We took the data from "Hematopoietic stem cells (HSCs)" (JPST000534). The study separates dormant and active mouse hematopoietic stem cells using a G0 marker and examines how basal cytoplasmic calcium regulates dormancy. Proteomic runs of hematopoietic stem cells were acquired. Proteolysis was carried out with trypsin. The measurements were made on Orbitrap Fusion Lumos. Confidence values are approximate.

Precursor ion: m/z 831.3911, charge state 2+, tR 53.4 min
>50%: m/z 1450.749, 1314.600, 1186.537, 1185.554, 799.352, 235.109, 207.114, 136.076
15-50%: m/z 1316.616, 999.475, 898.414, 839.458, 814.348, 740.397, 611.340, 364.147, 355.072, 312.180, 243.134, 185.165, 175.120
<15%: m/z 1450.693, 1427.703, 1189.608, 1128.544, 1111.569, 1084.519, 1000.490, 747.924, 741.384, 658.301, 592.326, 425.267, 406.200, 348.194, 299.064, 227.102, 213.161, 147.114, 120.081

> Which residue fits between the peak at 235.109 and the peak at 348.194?
The spacing of 113.085 matches leucine or isoleucine (L/I), whose residue mass is 113.084.

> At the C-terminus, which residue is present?
Arginine [R].

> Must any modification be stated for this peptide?
Yes, it bears carbamidomethylation on C7.

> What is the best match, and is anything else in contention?
1) AYLEGEC[+57.0215]VEWLHR 99%

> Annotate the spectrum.
mz,ion
136.076,immonium Y
175.120,y1
207.114,a2
235.109,b2
243.134,LE internal
312.180,y2
348.194,b3
406.200,YLE internal
425.267,y3
611.340,y4
839.458,y6
1128.544,y8
1185.554,y9
1314.600,y10

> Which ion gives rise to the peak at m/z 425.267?
The peak at m/z 425.267 belongs to y3, i.e. the last 3 residues (LHR), charge 1+.

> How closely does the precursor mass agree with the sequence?
Theoretical m/z 831.3907; mass error +0.5 ppm.